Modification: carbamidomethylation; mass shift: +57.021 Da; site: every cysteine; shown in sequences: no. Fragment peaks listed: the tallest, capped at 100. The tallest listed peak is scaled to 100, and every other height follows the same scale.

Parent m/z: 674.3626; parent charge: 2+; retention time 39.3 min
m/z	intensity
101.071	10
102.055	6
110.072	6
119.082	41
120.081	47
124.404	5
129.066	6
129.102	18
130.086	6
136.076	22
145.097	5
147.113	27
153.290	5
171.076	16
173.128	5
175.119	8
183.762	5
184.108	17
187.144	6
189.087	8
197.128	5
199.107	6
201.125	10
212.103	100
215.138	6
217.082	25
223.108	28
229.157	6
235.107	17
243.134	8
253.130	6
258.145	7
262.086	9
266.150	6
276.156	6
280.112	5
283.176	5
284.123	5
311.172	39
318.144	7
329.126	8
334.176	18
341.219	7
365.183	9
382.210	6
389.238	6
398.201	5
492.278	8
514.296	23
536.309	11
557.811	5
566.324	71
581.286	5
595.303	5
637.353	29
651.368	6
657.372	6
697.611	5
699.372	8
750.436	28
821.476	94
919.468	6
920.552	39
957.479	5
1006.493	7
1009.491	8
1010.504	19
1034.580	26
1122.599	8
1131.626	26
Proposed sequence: TDPNVALTFLEK (very high, 99%)
Chemical formula: C61H98N14O20 | Precursor error: +1.8 ppm | Protein's organism: Homo sapiens | Observed mass: 1346.711 Da | Order not fixed by the main ion series: T1-D2
Labelled peaks:
- 147.113: y(1)
- 276.156: y(2)
- 389.238: y(3)
- 536.309: y(4)
- 637.353: y(5)
- 750.436: y(6)
- 821.476: y(7)
- 920.552: y(8)
- 1034.580: y(9)
- 1131.626: y(10)
- 566.324: y(10)(2+)
- 217.082: b(2)
- 129.102: y(1)-H2O
- 130.086: y(1)-NH3
- 258.145: y(2)-H2O
- 557.811: y(10)-NH3(2+)
- 189.087: a(2)
- 184.108: int PN-CO
- 187.144: int LT-CO
- 197.128: int LT-H2O
- 212.103: int PN
- 215.138: int LT
- 243.134: int LE
- 311.172: int PNV
- 382.210: int PNVA
- 102.055: Imm-E
- 120.081: Imm-F

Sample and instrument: Source organism: Homo sapiens. Experimental condition: run type: fraction series; strain: MHCC97H; material: cells; health: hepatocellular carcinoma; method: Q Exactive, data-dependent LC-MS/MS; fraction: fraction 6. Peptides were fragmented with HCD.